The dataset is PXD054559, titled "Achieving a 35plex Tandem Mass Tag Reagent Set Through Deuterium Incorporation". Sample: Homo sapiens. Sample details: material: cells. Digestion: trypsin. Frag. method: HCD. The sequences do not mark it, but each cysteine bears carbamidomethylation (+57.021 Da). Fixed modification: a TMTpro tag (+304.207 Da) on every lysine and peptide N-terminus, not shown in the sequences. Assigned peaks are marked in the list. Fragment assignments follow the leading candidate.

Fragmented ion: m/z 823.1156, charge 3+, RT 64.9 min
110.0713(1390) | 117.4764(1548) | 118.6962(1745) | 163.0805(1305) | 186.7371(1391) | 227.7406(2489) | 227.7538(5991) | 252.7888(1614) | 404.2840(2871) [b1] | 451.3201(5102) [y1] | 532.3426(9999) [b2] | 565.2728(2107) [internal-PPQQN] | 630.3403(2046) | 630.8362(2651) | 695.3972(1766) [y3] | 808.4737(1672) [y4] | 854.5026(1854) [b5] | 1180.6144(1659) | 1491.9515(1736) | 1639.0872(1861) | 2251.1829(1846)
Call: VQPPQQNYSLAELDEK [0.90]
Mods: only the fixed ones; Formula: C97[13C]14H177N23[15N]4O35; Calculated mass: 2466.3251 Da; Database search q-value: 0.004; From protein: MAP3K12-binding inhibitory protein 1 (MBIP, Q9NS73); Residues: 305-320; Taxon: Homo sapiens; Observed mass: 2466.325 Da